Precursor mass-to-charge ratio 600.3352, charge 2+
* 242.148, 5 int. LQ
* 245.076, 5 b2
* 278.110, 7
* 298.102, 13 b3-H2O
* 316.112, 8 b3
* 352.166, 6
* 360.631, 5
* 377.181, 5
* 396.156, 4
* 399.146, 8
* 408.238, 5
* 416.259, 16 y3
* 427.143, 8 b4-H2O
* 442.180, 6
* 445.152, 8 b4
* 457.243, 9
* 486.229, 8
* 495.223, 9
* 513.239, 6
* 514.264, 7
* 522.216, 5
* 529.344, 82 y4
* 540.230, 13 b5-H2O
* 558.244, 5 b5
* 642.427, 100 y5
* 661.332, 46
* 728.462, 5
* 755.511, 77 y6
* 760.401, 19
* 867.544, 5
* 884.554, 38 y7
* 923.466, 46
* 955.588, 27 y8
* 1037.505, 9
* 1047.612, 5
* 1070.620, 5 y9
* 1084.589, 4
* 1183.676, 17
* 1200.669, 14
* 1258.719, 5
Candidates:
1) EDAELLLQIR [very strong, 99%]
Elemental formula: C52H90N14O18 | Calculated mass: 1198.6558 Da | Precursor error: +0.1 ppm | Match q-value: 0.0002 | Protein match: SUMO-activating enzyme subunit 1 (Sae1, Q9R1T2) | Species: Mus musculus | Order taken from the database: Q8-R10

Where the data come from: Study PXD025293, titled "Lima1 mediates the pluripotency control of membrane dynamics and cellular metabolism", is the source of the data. The sample was sourced from Mus musculus. The sample: treatment: proximity-dependent biotinylation of Lima1 interactors; extract: anti-biotin antibody enrichment of biotinylated peptides. Proteolysis was carried out with trypsin. Instrument | timsTOF Pro. The peak lists were processed by MaxQuant, which moves fragments of known charge to their 1+ m/z.